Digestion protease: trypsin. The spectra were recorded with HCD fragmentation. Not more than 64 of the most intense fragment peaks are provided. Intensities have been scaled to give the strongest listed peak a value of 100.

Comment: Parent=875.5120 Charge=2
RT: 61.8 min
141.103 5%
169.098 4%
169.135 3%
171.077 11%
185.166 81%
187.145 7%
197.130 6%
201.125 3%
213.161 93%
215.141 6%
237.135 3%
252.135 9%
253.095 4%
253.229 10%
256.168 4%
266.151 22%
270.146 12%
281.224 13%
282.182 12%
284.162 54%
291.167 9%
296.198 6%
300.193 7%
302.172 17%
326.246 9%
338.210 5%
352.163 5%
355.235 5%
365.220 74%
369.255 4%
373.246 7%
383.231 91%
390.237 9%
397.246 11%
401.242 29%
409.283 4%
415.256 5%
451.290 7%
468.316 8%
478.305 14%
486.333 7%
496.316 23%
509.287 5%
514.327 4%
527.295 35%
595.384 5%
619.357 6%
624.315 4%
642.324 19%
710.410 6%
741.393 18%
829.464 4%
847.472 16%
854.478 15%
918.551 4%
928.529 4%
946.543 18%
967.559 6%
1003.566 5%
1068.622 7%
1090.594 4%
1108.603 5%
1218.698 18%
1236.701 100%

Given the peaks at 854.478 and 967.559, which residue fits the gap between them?
The gap equals 113.081 and corresponds to leucine or isoleucine (L/I), which has a residue mass of 113.084.

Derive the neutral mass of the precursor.
Take the m/z, subtract 1.00728, multiply what remains by 2, and you get 1749.009 Da.

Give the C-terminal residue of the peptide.
K = lysine.

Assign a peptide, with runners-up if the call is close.
VISTIPATLLVDHVGSK (prob. 99%)

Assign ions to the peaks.
141.103 is internal PA-CO; 169.098 is internal PA; 185.166 is a2; 187.145 is internal TI-CO; 197.130 is internal TI-H2O; 201.125 is internal IS; 213.161 is b2; 215.141 is internal TI; 237.135 is internal HV; 252.135 is internal PAT-H2O; 253.095 is internal DH; 270.146 is internal PAT; 282.182 is b3-H2O; 284.162 is internal IST-H2O; 291.167 is y3; 300.193 is b3; 302.172 is internal IST; 326.246 is internal LLV; 352.163 is internal VDH; 373.246 is a4; 383.231 is b4-H2O; 390.237 is y4; 401.242 is b4; 415.256 is internal ISTI; 486.333 is a5; 496.316 is b5-H2O; 509.287 is y5-H2O; 514.327 is b5; 527.295 is y5; 595.384 is internal PATLLV; 624.315 is y6-H2O; 642.324 is y6; 741.393 is y7; 854.478 is y8; 967.559 is y9; 1218.698 is y12-H2O; 1236.701 is y12

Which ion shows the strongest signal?
m/z 1236.701 = y12; the last 12 residues (PATLLVDHVGSK), charge 1+.

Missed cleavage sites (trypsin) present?
None present.

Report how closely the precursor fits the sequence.
The calculated m/z is 875.5091, so the error is +3.3 ppm.

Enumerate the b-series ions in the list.
b2, b3, b4 and b5.